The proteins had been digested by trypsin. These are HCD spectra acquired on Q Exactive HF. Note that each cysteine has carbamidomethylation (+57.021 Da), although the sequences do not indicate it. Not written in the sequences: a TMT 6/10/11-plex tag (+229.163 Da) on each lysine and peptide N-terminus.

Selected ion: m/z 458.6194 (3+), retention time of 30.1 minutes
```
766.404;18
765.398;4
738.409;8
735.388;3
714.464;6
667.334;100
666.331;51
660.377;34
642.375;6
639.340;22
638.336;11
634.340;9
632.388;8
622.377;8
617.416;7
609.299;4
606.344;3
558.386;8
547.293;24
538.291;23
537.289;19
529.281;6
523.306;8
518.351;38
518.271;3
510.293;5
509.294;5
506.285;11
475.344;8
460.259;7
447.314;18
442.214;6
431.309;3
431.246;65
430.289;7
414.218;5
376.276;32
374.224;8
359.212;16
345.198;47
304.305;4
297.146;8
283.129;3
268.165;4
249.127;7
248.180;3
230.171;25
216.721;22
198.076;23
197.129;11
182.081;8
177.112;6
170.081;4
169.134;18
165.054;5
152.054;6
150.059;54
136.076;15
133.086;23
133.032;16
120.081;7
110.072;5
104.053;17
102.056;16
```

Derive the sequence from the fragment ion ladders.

Neutral precursor mass: 1372.836 Da, from m/z 458.6194 at charge 3+.

y ions in order from the C-terminus, measured from water plus a proton (19.018):
y1 376.276: +357.258 = K(+229.16)
y2 447.314: +71.038 = A
y3 518.351: +71.037 = A
y4 617.416: +99.065 = V
y5 714.464: +97.048 = P
From the final y ion to the full peptide (MH+): 659.38 = an open gap

b ions read from the N-terminal end; the starting point is a proton (1.007):
b2 460.259: +459.252 = possibly E + T, after taking off the terminal +229.16 (order not shown)
b3 547.293: +87.034 = S
b4 660.377: +113.084 = L/I

The steps fix <gap 459.252>SLPVAAK, where a mass stands for residues that they leave open. L = Leu or Ile.

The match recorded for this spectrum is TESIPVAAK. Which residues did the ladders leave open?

459.252 Da is (tmt)-TE, whose residues add up to 459.253.
Calculated mass 1372.833 Da; observed 1372.836 Da.

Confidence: 98%
What each peak is:
y(1)	376.276
y(2)	447.314
y(3)	518.351
y(4)	617.416
y(5)	714.464
b(2)	460.259
b(3)	547.293
b(4)	660.377
y(2)-17	430.289
b(3)-18	529.281
b(4)-18	642.375
E immonium	102.056
tag ion	230.171